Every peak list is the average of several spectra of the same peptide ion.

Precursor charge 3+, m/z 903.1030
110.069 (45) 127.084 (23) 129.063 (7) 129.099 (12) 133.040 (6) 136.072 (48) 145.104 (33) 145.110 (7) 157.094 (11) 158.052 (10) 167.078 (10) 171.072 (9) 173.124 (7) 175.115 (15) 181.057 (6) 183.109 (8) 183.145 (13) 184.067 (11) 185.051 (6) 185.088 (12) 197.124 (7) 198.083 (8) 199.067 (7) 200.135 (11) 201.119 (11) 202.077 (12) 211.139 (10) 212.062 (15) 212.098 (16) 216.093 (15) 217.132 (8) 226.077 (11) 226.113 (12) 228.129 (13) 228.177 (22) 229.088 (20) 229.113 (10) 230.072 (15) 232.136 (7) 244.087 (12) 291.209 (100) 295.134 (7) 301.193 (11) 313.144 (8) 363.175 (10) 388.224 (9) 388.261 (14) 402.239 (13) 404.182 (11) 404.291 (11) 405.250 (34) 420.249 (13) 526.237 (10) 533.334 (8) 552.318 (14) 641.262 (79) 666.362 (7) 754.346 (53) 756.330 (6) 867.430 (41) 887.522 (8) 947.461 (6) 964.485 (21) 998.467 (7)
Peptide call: [iTRAQ4plex]-SMYDLLMIDNNTSTPSNNFNK[iTRAQ4plex]
Match confidence: high
Backbone bonds with an ion: 12 of 20
Marked peaks: 291.209 -> y1 | 405.250 -> y2 | 552.318 -> y3 | 666.362 -> y4 | 964.485 -> y7 | 232.136 -> b1 | 363.175 -> b2 | 526.237 -> b3 | 641.262 -> b4 | 754.346 -> b5 | 867.430 -> b6 | 998.467 -> b7 | 388.224 -> y2-NH3 | 947.461 -> y7-NH3 | 136.072 -> immonium Y | 145.104 -> tag ion

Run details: Species sampled: Plasmodium falciparum. Tandem mass spectra were obtained by HCD.